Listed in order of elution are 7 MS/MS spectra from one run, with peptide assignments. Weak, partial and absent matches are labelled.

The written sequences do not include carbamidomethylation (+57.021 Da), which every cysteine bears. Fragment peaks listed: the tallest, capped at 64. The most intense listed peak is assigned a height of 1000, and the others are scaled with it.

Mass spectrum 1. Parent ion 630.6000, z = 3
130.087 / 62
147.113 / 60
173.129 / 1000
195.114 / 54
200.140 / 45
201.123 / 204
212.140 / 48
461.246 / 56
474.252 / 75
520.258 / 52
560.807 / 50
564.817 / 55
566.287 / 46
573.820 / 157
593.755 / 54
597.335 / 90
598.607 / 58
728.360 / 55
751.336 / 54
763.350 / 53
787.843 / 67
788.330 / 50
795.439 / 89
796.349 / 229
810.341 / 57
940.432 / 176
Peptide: TVS(ph)SGTEHAPDHANMQK, probability 0.35 / TVSS(ph)GTEHAPDHANMQK, probability 0.35 / TVSSGT(ph)EHAPDHANMQK, probability 0.15
Peak assignments for the first candidate: 130.087 [y1-NH3] | 147.113 [y1] | 173.129 [a2] | 201.123 [b2] | 520.258 [y4] | 728.360 [y6] | 796.349 [y15-H3PO4++] | 940.432 [y8]

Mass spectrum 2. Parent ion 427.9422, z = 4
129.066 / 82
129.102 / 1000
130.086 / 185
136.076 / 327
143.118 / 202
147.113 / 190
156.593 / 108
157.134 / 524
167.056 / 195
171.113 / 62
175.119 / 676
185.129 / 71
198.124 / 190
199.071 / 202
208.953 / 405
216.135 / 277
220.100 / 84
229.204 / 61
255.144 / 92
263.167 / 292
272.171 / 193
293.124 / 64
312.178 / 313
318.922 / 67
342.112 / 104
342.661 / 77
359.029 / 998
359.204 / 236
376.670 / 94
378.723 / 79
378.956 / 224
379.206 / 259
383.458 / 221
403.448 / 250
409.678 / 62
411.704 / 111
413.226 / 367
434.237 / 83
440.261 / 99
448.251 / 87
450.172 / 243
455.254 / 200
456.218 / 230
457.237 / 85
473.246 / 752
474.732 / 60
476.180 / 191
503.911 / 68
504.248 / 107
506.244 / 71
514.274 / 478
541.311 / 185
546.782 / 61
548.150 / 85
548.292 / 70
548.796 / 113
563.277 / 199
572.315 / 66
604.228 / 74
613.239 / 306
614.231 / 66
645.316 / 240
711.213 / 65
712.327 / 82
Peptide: TNS(ph)KSTHDLMTTHR, probability 0.35 / TNSKS(ph)THDLMTTHR, probability 0.30 / TNSKST(ph)HDLMTTHR, probability 0.20 / T(ph)NSKSTHDLMTTHR, probability 0.05
Peak assignments for the first candidate: 156.593 [y2++] | 175.119 [y1] | 199.071 [b2-NH3] | 312.178 [y2] | 403.448 [precursor-H3PO4++++] | 413.226 [y3] | 476.180 [b8++] | 514.274 [y4] | 645.316 [y5]

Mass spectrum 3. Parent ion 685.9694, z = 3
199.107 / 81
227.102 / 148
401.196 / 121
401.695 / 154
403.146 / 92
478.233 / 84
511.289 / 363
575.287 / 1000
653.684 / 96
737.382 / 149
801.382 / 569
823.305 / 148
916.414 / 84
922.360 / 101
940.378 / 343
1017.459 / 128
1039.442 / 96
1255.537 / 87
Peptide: KDS(ph)GAQSSVVTDPEPPM(ox)SK, probability 0.50 / KDSGAQS(ph)SVVTDPEPPM(ox)SK, probability 0.30 / KDSGAQSS(ph)VVTDPEPPM(ox)SK, probability 0.05
Peak assignments for the first candidate: 227.102 [b2-NH3] | 401.196 [y7++] | 478.233 [y4] | 511.289 [y5-CH4SO] | 575.287 [y5] | 737.382 [y7-CH4SO] | 801.382 [y7] | 823.305 [b8-H2O] | 916.414 [y8] | 922.360 [b9-H2O] | 940.378 [b9] | 1017.459 [y9] | 1039.442 [b10] | 1255.537 [b12]

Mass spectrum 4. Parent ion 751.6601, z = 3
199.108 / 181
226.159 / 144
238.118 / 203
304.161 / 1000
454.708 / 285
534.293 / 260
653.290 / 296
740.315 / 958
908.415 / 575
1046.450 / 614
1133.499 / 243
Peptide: KLEYPTNSASSS(ph)PASSFDER, probability 0.40 / KLEYPTNSAS(ph)SSPASSFDER, probability 0.15 / KLEYPTNS(ph)ASSSPASSFDER, probability 0.15 / KLEYPTNSASS(ph)SPASSFDER, probability 0.10 / none of these, probability 0.20
Peak assignments for the first candidate: 199.108 [internal-PT] | 304.161 [y2] | 454.708 [y8++] | 534.293 [b4] | 653.290 [y5] | 740.315 [y6] | 908.415 [y8]

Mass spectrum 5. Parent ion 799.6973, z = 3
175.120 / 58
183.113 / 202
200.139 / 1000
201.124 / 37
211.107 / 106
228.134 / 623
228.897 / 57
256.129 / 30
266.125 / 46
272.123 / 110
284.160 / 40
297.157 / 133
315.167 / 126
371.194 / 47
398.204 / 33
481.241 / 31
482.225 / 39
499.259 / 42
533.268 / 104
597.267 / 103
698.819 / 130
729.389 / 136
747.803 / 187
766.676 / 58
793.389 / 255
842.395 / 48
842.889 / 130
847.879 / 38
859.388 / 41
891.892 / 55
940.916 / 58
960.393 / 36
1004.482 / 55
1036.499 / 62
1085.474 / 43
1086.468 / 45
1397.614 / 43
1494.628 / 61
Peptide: NLSTTVSSLPNHADS(ph)PVSTSM(ox)R, probability 0.90
Backbone bonds with an ion: 8 of 21
Residues the ladder does not order: N1-L2, V6-L9, P10-D14, P16-V17, S18-M21
Peak assignments: 175.120 [y1] | 183.113 [internal-LS-H2O] | 200.139 [a2] | 201.124 [internal-LS] | 211.107 [b2-NH3] | 228.134 [b2] | 284.160 [internal-PVS] | 297.157 [b3-H2O] | 315.167 [b3] | 398.204 [b4-H2O] | 499.259 [b5-H2O] | 533.268 [y5-CH4SO] | 597.267 [y5] | 698.819 [y13-H3PO4++] | 729.389 [y7-CH4SO] | 747.803 [y13++] | 793.389 [y7] | 842.395 [y16-H3PO4++] | 940.916 [y17++] | 960.393 [y8] | 1036.499 [y20-H3PO4++] | 1085.474 [y20++]

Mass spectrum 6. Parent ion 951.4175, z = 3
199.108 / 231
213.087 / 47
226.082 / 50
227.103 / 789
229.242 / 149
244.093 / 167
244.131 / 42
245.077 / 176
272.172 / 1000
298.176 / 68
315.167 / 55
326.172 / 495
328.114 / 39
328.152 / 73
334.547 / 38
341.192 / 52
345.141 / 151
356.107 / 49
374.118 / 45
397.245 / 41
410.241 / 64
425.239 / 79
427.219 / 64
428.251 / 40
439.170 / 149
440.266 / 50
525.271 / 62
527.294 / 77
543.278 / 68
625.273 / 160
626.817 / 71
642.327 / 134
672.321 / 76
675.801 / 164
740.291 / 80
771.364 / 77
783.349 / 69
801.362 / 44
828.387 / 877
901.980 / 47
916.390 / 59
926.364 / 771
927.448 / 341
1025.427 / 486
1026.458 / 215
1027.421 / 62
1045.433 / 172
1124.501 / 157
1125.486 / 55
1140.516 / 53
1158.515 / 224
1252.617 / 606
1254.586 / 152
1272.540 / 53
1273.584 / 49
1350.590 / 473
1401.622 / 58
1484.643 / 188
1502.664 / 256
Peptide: EGKLDEEDELNETPEVVGEDSVS(ph)PR, probability 0.99
Backbone bonds with an ion: 16 of 24
Residues the ladder does not order: E1-K3, N11-T13, P14-E15, G18-E19, S21-V22, P24-R25
Peak assignments: 199.108 [internal-TP] | 226.082 [internal-NE-H2O] | 227.103 [internal-PE] | 244.093 [internal-NE] | 245.077 [internal-DE] | 272.172 [y2] | 315.167 [b3] | 326.172 [internal-PEV] | 328.152 [b6-NH3++] | 341.192 [y3-H3PO4] | 345.141 [internal-NET] | 356.107 [internal-DEE-H2O] | 374.118 [internal-DEE] | 410.241 [b4-H2O] | 425.239 [internal-PEVV] | 427.219 [internal-TPEV] | 428.251 [b4] | 439.170 [y3] | 440.266 [y4-H3PO4] | 525.271 [b5-H2O] | 527.294 [y5-H3PO4] | 543.278 [b5] | 625.273 [y5] | 626.817 [y12-H3PO4++] | 642.327 [y6-H3PO4] | 672.321 [b6] | 675.801 [y12++] | 740.291 [y6] | 771.364 [y7-H3PO4] | 783.349 [b7-H2O] | 801.362 [b7] | 828.387 [y8-H3PO4] | 916.390 [b8] | 926.364 [y8] | 927.448 [y9-H3PO4] | 1025.427 [y9] | 1027.421 [b9-H2O] | 1045.433 [b9] | 1124.501 [y10] | 1140.516 [b10-H2O] | 1158.515 [b10] | 1252.617 [y12-H3PO4] | 1350.590 [y12] | 1484.643 [b13-H2O] | 1502.664 [b13]

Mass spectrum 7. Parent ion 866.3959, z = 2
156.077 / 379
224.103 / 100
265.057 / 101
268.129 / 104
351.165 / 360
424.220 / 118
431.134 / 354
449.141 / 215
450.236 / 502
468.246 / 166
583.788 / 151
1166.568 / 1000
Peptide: S(ph)PTTVPTDLLDQEVH, probability 0.85 / none of these, probability 0.15
Backbone bonds with an ion: 3 of 14
Residues the ladder does not order: S1-P2, T3-V5, P6-V14
Peak assignments: 156.077 [y1] | 265.057 [b2] | 268.129 [b3-H3PO4] | 449.141 [b4-H2O] | 468.246 [b5-H3PO4] | 583.788 [y10++] | 1166.568 [y10]

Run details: The analysed material came from Caenorhabditis elegans. Recorded for this sample: material: whole animals, neuronal proteins labelled by TurboID; genotype: pan-neuronal pkc-1(A160E) gain of function; pan-neuronal TurboID; time: young adult; extract: streptavidin-enriched proteins, phosphopeptides. Digestion of the proteins employed trypsin. Acquired on Q Exactive HF with HCD.